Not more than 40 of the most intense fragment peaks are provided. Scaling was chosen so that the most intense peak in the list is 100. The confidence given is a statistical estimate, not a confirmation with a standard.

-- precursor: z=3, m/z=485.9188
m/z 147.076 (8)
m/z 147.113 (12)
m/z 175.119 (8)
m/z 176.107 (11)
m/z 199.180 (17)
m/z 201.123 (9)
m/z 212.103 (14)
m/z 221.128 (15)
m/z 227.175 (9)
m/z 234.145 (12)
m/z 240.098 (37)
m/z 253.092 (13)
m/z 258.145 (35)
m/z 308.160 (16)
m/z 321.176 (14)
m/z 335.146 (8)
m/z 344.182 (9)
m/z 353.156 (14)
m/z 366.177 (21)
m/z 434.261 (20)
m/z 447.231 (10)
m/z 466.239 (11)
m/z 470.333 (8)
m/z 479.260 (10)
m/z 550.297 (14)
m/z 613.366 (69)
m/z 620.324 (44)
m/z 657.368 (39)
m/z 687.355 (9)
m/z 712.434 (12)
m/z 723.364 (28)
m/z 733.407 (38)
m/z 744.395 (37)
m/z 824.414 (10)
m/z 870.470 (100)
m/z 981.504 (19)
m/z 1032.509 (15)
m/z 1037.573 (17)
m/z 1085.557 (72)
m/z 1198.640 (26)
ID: EQISQHIADLSSK
Match probability: 99%
Elemental formula: C61H102N18O23 | Error: -1.3 ppm | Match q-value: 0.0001 | Protein match: DNA ligase 3 (Lig3, P97386) | Protein's organism: Mus musculus | Precursor neutral mass: 1454.735 Da | Order not fixed by the main ion series: E1-Q2, S4-Q5, A8-D9
Interpreted peaks:
- y1, 147.113
- internal IS, 201.123
- y2, 234.145
- b2-H2O, 240.098
- y3, 321.176
- internal SQH-H2O, 335.146
- internal SQH, 353.156
- y4, 434.261
- internal ISQH, 466.239
- y6, 620.324
- y7, 733.407
- y8, 870.470
- y9-NH3, 981.504
- y10, 1085.557
- y11, 1198.640

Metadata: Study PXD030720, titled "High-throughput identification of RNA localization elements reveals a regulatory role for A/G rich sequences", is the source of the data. This sample is of Mus musculus origin. The enzyme used for digestion was trypsin. Spectra from Q Exactive HF. Fragments with a clear isotope pattern were recalculated as singly charged ions.